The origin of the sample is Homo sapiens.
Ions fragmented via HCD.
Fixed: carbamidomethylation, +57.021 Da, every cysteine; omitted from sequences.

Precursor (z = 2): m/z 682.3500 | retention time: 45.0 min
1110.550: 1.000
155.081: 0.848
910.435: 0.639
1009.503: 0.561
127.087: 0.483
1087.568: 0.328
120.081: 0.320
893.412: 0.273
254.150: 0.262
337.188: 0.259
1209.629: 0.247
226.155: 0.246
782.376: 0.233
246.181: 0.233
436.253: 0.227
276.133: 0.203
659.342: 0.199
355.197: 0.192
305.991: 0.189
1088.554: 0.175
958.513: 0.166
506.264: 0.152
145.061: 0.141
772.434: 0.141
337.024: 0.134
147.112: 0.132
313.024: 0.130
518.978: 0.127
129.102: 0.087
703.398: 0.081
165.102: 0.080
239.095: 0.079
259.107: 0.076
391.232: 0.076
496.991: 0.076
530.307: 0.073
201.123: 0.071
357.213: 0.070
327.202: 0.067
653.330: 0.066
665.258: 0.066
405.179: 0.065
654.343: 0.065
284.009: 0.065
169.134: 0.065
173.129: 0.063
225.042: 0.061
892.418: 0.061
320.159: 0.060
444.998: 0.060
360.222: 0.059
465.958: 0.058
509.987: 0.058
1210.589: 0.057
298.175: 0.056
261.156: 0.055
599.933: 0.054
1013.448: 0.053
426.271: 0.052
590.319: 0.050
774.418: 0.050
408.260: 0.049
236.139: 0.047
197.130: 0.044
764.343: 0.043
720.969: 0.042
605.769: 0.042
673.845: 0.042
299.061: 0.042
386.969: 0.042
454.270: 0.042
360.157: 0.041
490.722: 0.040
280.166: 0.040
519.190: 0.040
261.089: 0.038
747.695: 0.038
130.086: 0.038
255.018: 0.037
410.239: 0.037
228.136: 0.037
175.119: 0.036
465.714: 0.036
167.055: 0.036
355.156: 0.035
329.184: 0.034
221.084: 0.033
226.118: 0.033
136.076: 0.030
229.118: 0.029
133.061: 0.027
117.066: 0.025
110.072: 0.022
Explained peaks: 147.11 y1 +K, 246.18 y2 +V, 506.26 y4 +ME, 653.33 y5 +F, 782.38 y6 +E, 910.44 y7 +Q, 1009.50 y8 +V, 1110.55 y9 +T, 1209.63 y10 +V, 155.08 b2 +GP, 254.15 b3 +V, 355.20 b4 +T, 454.27 b5 +V, 129.10 y1-H2O, 130.09 y1-NH3, 357.21 y3-H2O, 892.42 y7-H2O, 893.41 y7-NH3, 236.14 b3-H2O, 337.19 b4-H2O, 436.25 b5-H2O, 127.09 a2, 226.16 a3, 327.20 a4, 426.27 a5, 169.13 int(PV-CO), 173.13 int(VT-CO), 197.13 int(PV), 201.12 int(VT), 228.14 int(VQ), 229.12 int(EV), 261.09 int(ME), 280.17 int(PVT-H2O), 298.18 int(PVT), 329.18 int(TVQ), 360.16 int(MEV), 405.18 int(QEF), 654.34 int(PVTVQE), 120.08 immonium F
Sequences that fit:
- GPVTVQEFMEVK, probability 0.99
Modified residues: none
Molecular formula: C61H98N14O19S
Bond coverage: 9 of 11
Protein match: ARF GTPase-activating protein GIT2 (GIT2, Q14161)
Position in protein: 423-434